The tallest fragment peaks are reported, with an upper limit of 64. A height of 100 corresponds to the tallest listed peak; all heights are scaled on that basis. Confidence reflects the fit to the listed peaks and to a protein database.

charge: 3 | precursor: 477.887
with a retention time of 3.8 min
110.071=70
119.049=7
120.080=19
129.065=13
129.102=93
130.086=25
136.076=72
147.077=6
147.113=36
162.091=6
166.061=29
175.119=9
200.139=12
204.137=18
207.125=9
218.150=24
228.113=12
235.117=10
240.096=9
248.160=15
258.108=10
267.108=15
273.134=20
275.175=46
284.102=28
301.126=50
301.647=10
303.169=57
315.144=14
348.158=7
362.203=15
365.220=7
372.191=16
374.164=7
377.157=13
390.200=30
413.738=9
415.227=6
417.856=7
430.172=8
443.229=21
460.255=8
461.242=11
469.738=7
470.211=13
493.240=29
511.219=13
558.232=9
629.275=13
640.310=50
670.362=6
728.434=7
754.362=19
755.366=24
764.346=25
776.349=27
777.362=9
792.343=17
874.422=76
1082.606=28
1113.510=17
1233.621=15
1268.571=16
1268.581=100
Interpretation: YHEQPHFMNTK
Conf.: 99%
Alternative assignments: none close
Formula: C64H90N18O18S; Order taken from the database: none
Matched peaks:
  110.071 Imm-H
  120.080 Imm-F
  129.102 y1-H2O+
  130.086 y1-NH3+
  136.076 Imm-Y
  147.113 y1+
  207.125 internal PH-CO
  235.117 internal PH
  240.096 internal EQ-H2O
  248.160 y2+
  258.108 internal EQ
  267.108 internal HE
  273.134 a2+
  301.126 b2+
  362.203 y3+
  430.172 b3+
  470.211 b7++
  493.240 y4+
  558.232 b4+
  640.310 y5+
  764.346 a6+
  777.362 y6+
  792.343 b6+
  874.422 y7+
  1113.510 y9-H2O+
  1268.581 y10+

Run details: Sample details: material: cells. Proteins were digested with trypsin. The mass spectrometer used for acquisition was Orbitrap Fusion Lumos.